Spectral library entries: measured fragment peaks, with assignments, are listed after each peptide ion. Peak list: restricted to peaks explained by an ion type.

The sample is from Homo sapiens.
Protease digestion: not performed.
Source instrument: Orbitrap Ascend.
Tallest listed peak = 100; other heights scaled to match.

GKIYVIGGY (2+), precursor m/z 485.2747
* 136.076 -> 84 <immonium Y>;
* 182.081 -> 100 <y_1>;
* 186.124 -> 14 <b_2>;
* 239.103 -> 63 <y_2>;
* 281.198 -> 12 <b_3-H2O>;
* 296.125 -> 15 <y_3>;
* 299.208 -> 15 <b_3>;
* 409.209 -> 12 <y_4>;
* 544.310 -> 14 <b_5-NH3>;
* 561.342 -> 25 <b_5>;
* 788.467 -> 11 <b_8>
How sure: 0.99

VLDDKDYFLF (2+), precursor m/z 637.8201
* 120.081 -> 100 <immonium F>;
* 136.076 -> 28 <immonium Y>;
* 166.086 -> 28 <y_1>;
* 185.165 -> 40 <a_2>;
* 213.160 -> 7 <b_2>;
* 279.171 -> 14 <y_2>;
* 474.184 -> 8 <internal-DDKD>;
* 571.305 -> 5 <b_5>;
* 686.335 -> 5 <b_6>;
* 849.403 -> 16 <b_7>;
* 968.476 -> 11 <a_8>;
* 996.469 -> 98 <b_8>;
* 1062.480 -> 35 <y_8>;
* 1109.555 -> 23 <b_9>;
* 1175.566 -> 8 <y_9>
How sure: 0.99

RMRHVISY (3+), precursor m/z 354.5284
* 110.071 -> 18 <immonium H>;
* 136.076 -> 64 <immonium Y>;
* 182.081 -> 36 <y_1>;
* 269.113 -> 19 <y_2>;
* 282.645 -> 11 <b_4-NH3(2+)>;
* 332.180 -> 5 <b_5-NH3(2+)>;
* 444.251 -> 14 <b_3>;
* 564.283 -> 12 <b_4-NH3>;
* 581.312 -> 65 <b_4>;
* 652.383 -> 94 <a_5>;
* 663.350 -> 5 <b_5-NH3>;
* 680.382 -> 73 <b_5>;
* 765.467 -> 100 <a_6>;
* 793.463 -> 27 <b_6>;
* 852.499 -> 40 <a_7>;
* 862.484 -> 35 <b_7-H2O>;
* 880.496 -> 24 <b_7>
How sure: 0.99

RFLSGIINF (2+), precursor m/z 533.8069
* 120.081 -> 27 <immonium F>;
* 166.086 -> 15 <y_1>;
* 228.134 -> 9 <internal-IN>;
* 262.120 -> 3 <y_2-H2O>;
* 263.103 -> 13 <y_2-NH3>;
* 280.129 -> 19 <y_2>;
* 337.703 -> 1 <b_6(2+)>;
* 376.187 -> 3 <y_3-NH3>;
* 393.213 -> 2 <y_3>;
* 417.259 -> 1 <b_3>;
* 504.293 -> 1 <b_4>;
* 561.315 -> 24 <b_5>;
* 646.403 -> 41 <a_6>;
* 674.399 -> 100 <b_6>;
* 759.488 -> 46 <a_7>;
* 787.483 -> 80 <b_7>;
* 873.533 -> 5 <a_8>;
* 901.519 -> 33 <b_8>
How sure: 0.99